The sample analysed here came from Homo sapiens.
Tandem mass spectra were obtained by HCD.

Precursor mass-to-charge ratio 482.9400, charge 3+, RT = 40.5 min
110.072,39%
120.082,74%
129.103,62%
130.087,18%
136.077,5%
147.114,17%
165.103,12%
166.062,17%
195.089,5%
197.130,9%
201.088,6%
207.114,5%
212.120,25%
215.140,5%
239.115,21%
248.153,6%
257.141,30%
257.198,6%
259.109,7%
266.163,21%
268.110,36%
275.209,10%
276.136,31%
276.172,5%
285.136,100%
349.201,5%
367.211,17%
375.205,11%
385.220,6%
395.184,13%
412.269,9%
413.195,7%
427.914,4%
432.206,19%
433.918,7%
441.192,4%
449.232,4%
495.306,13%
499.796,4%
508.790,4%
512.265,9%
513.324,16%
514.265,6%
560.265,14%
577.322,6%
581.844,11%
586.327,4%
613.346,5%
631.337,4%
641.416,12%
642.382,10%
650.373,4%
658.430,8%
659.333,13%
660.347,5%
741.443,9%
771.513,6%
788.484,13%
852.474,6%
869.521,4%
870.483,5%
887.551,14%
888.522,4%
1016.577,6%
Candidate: FHFQVFKTHKK, very strong, 99%
Modified residues: none | Molecular formula: C71H103N19O14 | Monoisotopic mass: 1445.7932 Da | Intensity explained: 69% | Bonds covered: 9 of 10 | From protein: Histone-lysine N-methyltransferase SETMAR (SETMAR, Q53H47) | Taxon: Homo sapiens | Order taken from the database: K7-T8
Peak labels:
110.072 H immonium
120.082 F immonium
129.103 y1-18
130.087 y1-17
147.114 y1
239.115 TH internal
257.141 a2
257.198 y2-18
266.163 HK internal
275.209 y2
276.136 FQ internal
276.172 FK internal
285.136 b2
349.201 KTH-18 internal
367.211 KTH internal
375.205 FQV internal
412.269 y3
413.195 HFQ internal
432.206 b3
433.918 y10^3+
495.306 y4-18
499.796 y8-17^2+
512.265 HFQV internal
560.265 b4
581.844 y9^2+
631.337 a5
641.416 y5
650.373 y10^2+
659.333 b5
788.484 y6
887.551 y7